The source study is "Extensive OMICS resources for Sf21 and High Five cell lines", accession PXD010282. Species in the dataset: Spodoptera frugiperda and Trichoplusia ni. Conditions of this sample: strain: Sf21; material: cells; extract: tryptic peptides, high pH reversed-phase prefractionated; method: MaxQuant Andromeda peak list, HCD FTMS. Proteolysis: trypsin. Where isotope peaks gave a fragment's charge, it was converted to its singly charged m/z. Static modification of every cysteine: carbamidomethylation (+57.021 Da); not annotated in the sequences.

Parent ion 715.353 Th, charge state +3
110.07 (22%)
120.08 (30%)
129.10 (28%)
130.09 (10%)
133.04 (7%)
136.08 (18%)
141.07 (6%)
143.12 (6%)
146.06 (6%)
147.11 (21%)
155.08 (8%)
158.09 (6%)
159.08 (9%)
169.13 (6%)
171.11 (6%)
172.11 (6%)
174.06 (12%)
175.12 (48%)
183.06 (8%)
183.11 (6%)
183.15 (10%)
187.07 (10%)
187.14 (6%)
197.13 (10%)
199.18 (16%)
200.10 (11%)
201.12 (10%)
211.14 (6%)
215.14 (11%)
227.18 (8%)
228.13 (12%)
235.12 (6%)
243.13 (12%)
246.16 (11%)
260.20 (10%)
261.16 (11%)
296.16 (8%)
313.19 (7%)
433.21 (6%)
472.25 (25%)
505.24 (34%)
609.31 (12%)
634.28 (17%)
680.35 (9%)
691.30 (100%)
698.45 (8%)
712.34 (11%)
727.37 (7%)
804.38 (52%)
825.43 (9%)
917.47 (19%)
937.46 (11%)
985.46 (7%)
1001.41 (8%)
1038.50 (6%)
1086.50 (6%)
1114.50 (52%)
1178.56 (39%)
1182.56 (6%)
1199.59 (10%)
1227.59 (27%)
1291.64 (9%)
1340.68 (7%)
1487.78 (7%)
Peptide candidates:
1. INSPHYLCELLIGEGSADR	very likely, 90%
2. INSPHYLCELIIGEGSADR	long shot, 10%
These differ only by I and L, which have the same mass.
Theoretical neutral mass: 2143.0368 Da
Cleavages seen: 11 of 18
Order taken from the database: I1-N2, S3-Y6, G15-D18
Peak assignments (first sequence): 691.30: y(7), 804.38: y(8), 1114.50: b(9), 175.12: y(1), 505.24: y(5), 1227.59: b(10), 110.07: imm(H), 917.47: y(9), 136.08: imm(Y), 634.28: y(6), 199.18: internal LL-CO, 228.13: b(2), 243.13: internal EL, 215.14: internal EL-CO, 712.34: b(6), 1199.59: a(10), 187.07: internal GE, 825.43: b(7), 159.08: internal SA, 227.18: internal LL, 985.46: b(8), 1340.68: b(11), 133.04: imm(C(cam)), 143.12: internal IG-CO, 158.09: y(1)-NH3, 171.11: internal IG, 1086.50: a(9), 141.07: internal SA-H2O, 235.12: internal PH